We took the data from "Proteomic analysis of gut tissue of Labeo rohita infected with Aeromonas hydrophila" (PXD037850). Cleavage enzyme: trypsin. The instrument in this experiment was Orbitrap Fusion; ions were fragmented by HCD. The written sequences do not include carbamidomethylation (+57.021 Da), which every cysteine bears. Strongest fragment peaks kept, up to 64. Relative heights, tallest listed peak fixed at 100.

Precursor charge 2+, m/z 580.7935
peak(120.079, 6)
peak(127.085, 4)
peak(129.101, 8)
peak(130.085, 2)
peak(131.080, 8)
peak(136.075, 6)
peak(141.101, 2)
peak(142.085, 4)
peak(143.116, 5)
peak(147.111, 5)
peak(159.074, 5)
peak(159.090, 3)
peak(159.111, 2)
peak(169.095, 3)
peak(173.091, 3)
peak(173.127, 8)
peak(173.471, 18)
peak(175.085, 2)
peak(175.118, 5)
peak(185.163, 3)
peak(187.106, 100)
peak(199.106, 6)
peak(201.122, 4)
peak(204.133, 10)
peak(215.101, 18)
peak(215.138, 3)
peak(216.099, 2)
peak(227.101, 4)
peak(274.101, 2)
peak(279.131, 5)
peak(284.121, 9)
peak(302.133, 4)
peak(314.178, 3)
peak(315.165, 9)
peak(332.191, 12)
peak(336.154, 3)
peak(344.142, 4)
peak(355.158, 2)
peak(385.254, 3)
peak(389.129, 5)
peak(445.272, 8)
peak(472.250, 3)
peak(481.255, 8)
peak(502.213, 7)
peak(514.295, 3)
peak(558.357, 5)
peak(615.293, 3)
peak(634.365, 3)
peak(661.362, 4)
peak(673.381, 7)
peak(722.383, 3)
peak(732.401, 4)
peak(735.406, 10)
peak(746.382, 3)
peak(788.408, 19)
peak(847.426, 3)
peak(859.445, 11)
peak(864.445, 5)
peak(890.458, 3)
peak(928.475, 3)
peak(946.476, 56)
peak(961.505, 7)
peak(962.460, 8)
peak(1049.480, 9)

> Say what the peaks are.
147.111 [y1] | 204.133 [y2] | 332.191 [y3] | 445.272 [y4] | 558.357 [y5] | 673.381 [y6] | 788.408 [y7] | 859.445 [y8] | 946.476 [y9] | 215.101 [b2] | 302.133 [b3] | 129.101 [y1-H2O] | 130.085 [y1-NH3] | 314.178 [y3-H2O] | 315.165 [y3-NH3] | 284.121 [b3-H2O] | 355.158 [b4-H2O] | 187.106 [a2] | 131.080 [internal SA-CO] | 159.074 [internal SA] | 274.101 [internal SAD] | 344.142 [internal DDL] | 389.129 [internal SADD]

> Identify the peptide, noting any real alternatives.
  DVSADDLLQGK	99%
Probable co-eluting peptide: ISDDAFEPLR, 2+, precursor 581.79. Ions: 175.118 [y1] | 201.122 [b2] | 385.254 [y3] | 502.213 [b5] | 514.295 [y4] | 661.362 [y5] | 732.401 [y6] | 847.426 [y7] | 1049.480 [y9]